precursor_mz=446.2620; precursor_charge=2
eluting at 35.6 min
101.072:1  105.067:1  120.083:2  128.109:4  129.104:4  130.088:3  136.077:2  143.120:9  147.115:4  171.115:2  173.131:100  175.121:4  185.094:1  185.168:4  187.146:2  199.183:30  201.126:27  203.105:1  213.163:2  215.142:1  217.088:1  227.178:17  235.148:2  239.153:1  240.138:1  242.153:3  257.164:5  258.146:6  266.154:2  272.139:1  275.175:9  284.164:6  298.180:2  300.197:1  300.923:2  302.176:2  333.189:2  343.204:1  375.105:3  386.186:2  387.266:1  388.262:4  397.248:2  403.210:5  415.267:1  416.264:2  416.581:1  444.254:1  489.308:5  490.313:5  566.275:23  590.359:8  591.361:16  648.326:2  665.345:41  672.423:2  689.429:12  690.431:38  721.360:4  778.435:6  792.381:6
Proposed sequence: LLVYNNR
Probability correct: 0.99
Mods: none
Formula: C40H66N12O11
Calculated monoisotopic mass: 890.4974 Da
Error: +13.5 ppm
Intensity explained: 29%
Neutral mass: 890.509 Da
Order not fixed by the main ion series: none
Assigned peaks: 175.121 y1, 403.210 y3, 566.275 y4, 665.345 y5, 778.435 y6, 227.178 b2, 489.308 b4, 272.139 y2-NH3, 386.186 y3-NH3, 199.183 a2, 136.077 imm. Y

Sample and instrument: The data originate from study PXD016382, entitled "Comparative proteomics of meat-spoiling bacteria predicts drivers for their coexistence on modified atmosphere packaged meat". The sample: material: bacterial cells; medium: meat simulation medium; time: exponential growth phase. The digesting enzyme was trypsin. MS instrument: Q Exactive HF-X | fragmentation: HCD.